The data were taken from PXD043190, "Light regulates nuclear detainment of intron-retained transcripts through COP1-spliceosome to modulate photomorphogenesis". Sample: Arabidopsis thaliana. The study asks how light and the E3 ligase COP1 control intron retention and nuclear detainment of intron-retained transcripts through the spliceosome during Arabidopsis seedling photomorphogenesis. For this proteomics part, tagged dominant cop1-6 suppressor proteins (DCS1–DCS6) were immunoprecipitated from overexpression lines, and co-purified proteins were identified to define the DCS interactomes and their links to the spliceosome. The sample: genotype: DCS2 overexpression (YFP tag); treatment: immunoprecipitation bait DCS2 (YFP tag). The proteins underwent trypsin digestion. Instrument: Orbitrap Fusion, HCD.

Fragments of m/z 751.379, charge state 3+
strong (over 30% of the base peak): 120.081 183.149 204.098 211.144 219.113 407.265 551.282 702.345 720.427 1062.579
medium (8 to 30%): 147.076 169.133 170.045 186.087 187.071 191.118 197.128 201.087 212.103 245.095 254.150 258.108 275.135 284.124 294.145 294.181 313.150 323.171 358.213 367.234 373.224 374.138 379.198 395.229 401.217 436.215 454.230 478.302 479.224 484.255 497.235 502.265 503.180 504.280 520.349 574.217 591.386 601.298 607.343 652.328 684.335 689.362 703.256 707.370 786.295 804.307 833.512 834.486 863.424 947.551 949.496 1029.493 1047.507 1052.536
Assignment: EAPVGFTPPQLDPNTPSPIFAG (90%)
Modifications: none
Formula: C104H154N24O32
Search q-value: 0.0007
Measured neutral mass: 2251.115 Da
Order not shown by the fragments: E1-A2, P3-G5, P8-S17, P18-I19, A21-G22
Explained peaks: 147.076 [y2]; 294.145 [y3]; 504.280 [y5]; 201.087 [b2]; 454.230 [b5]; 601.298 [b6]; 702.345 [b7]; 379.198 [b4-H2O]; 436.215 [b5-H2O]; 684.335 [b7-H2O]; 120.081 [imm(F)]